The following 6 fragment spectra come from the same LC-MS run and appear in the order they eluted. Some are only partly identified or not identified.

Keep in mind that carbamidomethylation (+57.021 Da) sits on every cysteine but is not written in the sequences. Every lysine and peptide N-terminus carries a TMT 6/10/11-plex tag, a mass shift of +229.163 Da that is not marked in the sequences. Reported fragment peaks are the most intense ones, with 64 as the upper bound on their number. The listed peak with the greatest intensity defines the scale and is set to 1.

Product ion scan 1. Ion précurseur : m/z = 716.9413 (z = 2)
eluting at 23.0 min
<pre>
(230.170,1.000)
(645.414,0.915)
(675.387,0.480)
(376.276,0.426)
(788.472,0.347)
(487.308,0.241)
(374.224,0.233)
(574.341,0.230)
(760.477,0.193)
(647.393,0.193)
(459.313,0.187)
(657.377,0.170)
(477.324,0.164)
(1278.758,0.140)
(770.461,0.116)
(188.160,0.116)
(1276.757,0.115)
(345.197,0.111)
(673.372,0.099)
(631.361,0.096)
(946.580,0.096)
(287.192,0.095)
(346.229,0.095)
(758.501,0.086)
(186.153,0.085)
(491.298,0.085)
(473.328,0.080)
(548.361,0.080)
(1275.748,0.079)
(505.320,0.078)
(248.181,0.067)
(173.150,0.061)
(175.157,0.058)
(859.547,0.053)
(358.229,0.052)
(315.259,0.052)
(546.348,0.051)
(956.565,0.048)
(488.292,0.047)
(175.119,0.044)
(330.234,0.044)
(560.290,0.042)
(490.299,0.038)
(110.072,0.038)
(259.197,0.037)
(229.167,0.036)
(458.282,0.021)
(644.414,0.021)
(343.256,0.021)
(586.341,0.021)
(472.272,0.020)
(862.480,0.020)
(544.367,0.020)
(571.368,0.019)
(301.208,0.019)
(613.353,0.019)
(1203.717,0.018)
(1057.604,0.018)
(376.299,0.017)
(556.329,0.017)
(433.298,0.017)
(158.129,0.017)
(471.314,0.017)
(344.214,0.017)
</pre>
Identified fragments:
ion	m/z
tag ion	230.170
a1	259.197
b1	287.192
a2	346.229
b2	374.224
y1	376.276
a3	459.313
y2	477.324
b3	487.308
a4	546.348
y3	548.361
b4-H2O	556.329
b4	574.341
y4	645.414
a5	647.393
b5-H2O	657.377
b5	675.387
y5	758.501
a6	760.477
b6-H2O	770.461
b6	788.472
y6	859.547
y7	946.580
b8	956.565
b9	1057.604
First choice: GSLSTLPATK
Probability correct: 0.99
Formula: C58[13C]8H115N13[15N]2O19 | Intensity explained: 74% | Bond coverage: 9 of 9 | Observed mass: 1431.868 Da

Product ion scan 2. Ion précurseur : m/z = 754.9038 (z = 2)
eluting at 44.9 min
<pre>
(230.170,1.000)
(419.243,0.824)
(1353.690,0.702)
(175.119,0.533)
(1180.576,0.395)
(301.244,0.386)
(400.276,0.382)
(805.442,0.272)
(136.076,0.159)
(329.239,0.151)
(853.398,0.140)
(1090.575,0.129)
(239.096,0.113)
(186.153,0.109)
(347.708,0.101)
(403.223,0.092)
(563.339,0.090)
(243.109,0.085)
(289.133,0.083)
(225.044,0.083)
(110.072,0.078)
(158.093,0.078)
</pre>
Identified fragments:
ion	m/z
imm Y	136.076
y1-NH3	158.093
y1	175.119
tag ion	230.170
internal-NQ	243.109
y2-NH3	289.133
a1	301.244
b1	329.239
b2	400.276
y3	419.243
b3	563.339
b5	805.442
b8	1090.575
y10	1180.576
First choice: VAYNQVADIMR
Probability correct: 0.99
Formula: C63[13C]4H110N17[15N]O19S | Intensity explained: 76% | Bond coverage: 6 of 10 | Observed mass: 1507.793 Da

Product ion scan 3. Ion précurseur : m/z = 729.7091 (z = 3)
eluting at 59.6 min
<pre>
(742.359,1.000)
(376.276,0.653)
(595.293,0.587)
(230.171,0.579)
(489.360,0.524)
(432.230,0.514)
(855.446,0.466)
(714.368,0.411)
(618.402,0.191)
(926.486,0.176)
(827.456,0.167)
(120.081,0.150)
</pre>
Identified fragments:
ion	m/z
imm F	120.081
tag ion	230.171
y1	376.276
b2	432.230
y2	489.360
b3	595.293
y3	618.402
a4	714.368
b4	742.359
a5	827.456
b5	855.446
b6	926.486
First choice: SDYFIAQGVEDDELK
Probability correct: 0.99
Formula: C92[13C]8H153N19[15N]2O33 | Intensity explained: 100% | Bond coverage: 8 of 14 | Observed mass: 2186.105 Da

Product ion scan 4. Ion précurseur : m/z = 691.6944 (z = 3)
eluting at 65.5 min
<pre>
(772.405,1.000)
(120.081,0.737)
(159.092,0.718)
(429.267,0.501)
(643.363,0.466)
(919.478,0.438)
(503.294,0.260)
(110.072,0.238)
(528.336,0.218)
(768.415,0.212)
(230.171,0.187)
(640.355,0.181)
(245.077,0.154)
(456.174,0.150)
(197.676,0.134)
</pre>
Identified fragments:
ion	m/z
imm H	110.072
imm F	120.081
imm W	159.092
tag ion	230.171
internal-DE	245.077
b2	429.267
y4	503.294
b3	528.336
y5	640.355
b4	643.363
y6	768.415
b5	772.405
b6	919.478
First choice: AQVDEFLSWQHTNIR
Probability correct: 0.99
Formula: C90[13C]4H142N25[15N]O27 | Intensity explained: 95% | Bond coverage: 8 of 14 | Observed mass: 2072.061 Da

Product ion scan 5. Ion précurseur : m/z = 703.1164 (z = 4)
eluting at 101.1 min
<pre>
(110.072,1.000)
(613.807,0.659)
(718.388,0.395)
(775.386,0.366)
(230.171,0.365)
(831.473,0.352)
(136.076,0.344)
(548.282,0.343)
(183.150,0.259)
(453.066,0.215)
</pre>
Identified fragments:
ion	m/z
imm H	110.072
imm Y	136.076
tag ion	230.171
y4	548.282
b9++	613.807
y6	718.388
b5	775.386
y7	831.473
First choice: MIADDHSLNHEYLPILGLPEFR
Probability correct: 0.60
Alternatives: something else (prob. 0.40)
Observed mass: 2808.436 Da

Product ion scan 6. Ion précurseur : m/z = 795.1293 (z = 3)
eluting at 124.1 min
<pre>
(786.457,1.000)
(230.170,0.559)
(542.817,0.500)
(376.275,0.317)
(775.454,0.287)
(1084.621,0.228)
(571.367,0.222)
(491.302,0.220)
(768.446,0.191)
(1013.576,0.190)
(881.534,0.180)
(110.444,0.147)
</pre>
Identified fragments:
ion	m/z
tag ion	230.170
y1	376.275
y2	491.302
b3	571.367
b5-H2O	768.446
y5	775.454
b5	786.457
b6-H2O	881.534
b7	1013.576
b8	1084.621
First choice: EVLNTINALLGQLGNIDK
Probability correct: 0.90
Formula: C100[13C]8H185N25[15N]2O32 | Intensity explained: 84% | Bond coverage: 7 of 17 | Observed mass: 2382.366 Da

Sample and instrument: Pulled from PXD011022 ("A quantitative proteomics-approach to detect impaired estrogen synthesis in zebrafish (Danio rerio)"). Material from Danio rerio was analysed. Conditions of this sample: material: testis; time: 21 days exposure. For digestion, trypsin was used. Tandem mass spectra were obtained on Q Exactive.